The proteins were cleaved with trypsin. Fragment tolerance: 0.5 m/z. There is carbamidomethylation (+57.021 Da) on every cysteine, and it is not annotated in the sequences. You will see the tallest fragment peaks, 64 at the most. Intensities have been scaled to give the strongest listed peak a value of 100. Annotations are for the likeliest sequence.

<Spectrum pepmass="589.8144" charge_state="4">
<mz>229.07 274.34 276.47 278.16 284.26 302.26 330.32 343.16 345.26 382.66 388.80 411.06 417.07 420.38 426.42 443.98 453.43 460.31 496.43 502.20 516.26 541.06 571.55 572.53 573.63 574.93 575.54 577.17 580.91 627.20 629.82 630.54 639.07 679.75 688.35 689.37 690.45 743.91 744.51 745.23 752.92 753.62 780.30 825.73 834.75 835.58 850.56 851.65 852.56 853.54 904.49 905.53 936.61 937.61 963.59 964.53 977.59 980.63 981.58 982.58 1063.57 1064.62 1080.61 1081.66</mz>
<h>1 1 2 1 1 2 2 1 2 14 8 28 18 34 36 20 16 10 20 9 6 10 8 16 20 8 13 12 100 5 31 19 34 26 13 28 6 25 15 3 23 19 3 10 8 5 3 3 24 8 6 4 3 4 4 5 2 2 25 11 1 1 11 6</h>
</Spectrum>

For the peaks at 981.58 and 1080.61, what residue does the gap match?
Measured gap 99.03 versus residue mass 99.07: a match to valine (V).

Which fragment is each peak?
b11+++ at 426.42, b11++ at 639.07, y6 at 689.37, b12-H2O++ at 679.75, y8 at 981.58, y7 at 852.56, b13++ at 752.92, b10-H2O++ at 573.63, b12++ at 688.35, y5 at 575.54, y8 13C at 982.58, y9 at 1080.61, b14-H2O++ at 825.73, y9++ at 541.06, y4 at 460.31, b14++ at 834.75, b10+++ at 388.80, y7 13C at 853.54, y6 13C at 690.45, y9 13C at 1081.66, y8-NH3 at 964.53, y8-H2O at 963.59, y13++ at 780.30, y6++ at 345.26, b17++ at 977.59, y2 at 302.26

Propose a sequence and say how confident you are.
EK(+8.01)K(+8.01)PVSINHNIVEYNDGTFK(+8.01)
Probability: 99%

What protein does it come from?
Fibrinogen-binding protein (fib, A6QG59), residues 37 to 56.